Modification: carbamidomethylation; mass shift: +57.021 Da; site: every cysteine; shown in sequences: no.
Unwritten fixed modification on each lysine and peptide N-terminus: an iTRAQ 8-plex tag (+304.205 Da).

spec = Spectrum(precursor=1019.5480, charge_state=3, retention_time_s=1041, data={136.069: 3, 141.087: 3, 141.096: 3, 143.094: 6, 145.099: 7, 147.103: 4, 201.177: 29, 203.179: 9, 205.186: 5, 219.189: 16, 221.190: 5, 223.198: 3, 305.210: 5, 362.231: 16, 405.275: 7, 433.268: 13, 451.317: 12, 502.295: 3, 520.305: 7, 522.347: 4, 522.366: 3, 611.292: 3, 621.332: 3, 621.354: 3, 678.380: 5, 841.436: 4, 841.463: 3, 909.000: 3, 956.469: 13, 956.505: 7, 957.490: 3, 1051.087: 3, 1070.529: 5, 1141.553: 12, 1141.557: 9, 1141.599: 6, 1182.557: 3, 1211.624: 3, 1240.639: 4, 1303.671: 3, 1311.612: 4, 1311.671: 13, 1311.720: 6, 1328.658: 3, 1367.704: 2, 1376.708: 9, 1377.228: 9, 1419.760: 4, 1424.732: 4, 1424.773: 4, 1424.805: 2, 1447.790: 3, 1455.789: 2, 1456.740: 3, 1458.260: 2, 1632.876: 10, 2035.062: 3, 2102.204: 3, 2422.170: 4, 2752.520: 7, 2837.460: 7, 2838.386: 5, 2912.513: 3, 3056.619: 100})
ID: GASTGYDNAVALPAGGRGDEEELAK [0.99]
Modified residues: only the fixed ones
Monoisotopic mass: 3055.5672 Da
Mass error: +18.0 ppm
Matched intensity: 29%
Bond coverage: 14 of 24
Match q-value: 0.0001
Neutral mass: 3055.622 Da
Order not shown by the fragments: N8-A9, P13-E22
Fragment assignments: b(1) 362.231, a(2) 405.275, b(2) 433.268, y(1) 451.317, b(3)-H2O 502.295, b(3) 520.305, y(2) 522.347, b(4) 621.354, b(5) 678.380, b(6) 841.436, y(15)²⁺ 909.000, b(7) 956.469, b(9) 1141.553, y(23)-H2O²⁺ 1303.671, b(11) 1311.671, b(12) 1424.732, y(13) 1632.876, b(22) 2422.170

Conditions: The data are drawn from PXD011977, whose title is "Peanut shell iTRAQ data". The sample was obtained from Arachis hypogaea. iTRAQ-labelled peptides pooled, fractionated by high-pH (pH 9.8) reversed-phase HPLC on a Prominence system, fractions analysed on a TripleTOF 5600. Recorded for this sample: run type: fraction series; material: shell; extract: high-pH reversed-phase peptide fraction; itraq channels: mixed treatment conditions. Enzyme: trypsin. Mass spectrometer used: TripleTOF 5600.